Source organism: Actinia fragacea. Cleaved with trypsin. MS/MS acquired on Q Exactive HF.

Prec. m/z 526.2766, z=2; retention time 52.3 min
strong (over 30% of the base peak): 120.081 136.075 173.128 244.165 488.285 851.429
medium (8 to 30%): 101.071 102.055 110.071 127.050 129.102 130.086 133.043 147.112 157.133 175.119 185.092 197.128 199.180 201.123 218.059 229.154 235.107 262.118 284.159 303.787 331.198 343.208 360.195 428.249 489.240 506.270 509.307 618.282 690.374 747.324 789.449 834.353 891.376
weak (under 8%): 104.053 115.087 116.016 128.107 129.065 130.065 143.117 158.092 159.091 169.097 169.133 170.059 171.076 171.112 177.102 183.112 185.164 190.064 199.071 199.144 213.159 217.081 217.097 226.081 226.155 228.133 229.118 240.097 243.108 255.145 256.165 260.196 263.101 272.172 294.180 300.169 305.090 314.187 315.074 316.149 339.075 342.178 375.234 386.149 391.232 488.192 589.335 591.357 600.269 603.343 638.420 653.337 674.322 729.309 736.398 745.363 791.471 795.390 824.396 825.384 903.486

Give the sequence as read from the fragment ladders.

The uncharged mass of the precursor at m/z 526.2766 (2+) is 1050.539 Da.

Stepping through the y ions from the C-terminus, beginning from water plus a proton (19.018):
y1 147.112: +128.094 = K
y2 294.180: +147.068 = F
y3 391.232: +97.052 = P
y4 488.285: +97.053 = P
y5 589.335: +101.050 = T
y6 736.398: +147.063 = F
y7 851.429: +115.031 = D
Delta mass, final y ion to intact peptide (MH+): 200.12 = tentatively L/I + S, or T + V, order unknown

b fragments, read from the N-terminus, starting with one proton (1.007):
b2 201.123: +200.116 = tentatively L/I + S, or T + V, order unknown
b3 316.149: +115.026 = D

The steps fix <200.116>DFTPPFK, where a mass stands for residues that they leave open.

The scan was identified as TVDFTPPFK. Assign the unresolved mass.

The gap of 200.116 is TV, calculated 200.116.
Calculated mass 1050.539 Da; observed 1050.539 Da.

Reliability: near certain
Marked peaks: 120.08 (immonium F); 129.10 (y1-H2O); 130.09 (y1-NH3); 147.11 (y1); 173.13 (a2); 183.11 (b2-H2O); 201.12 (b2); 294.18 (y2); 316.15 (b3); 342.18 (int PPF); 360.20 (y6-NH3 2+); 391.23 (y3); 488.29 (y4); 589.34 (y5); 736.40 (y6); 851.43 (y7)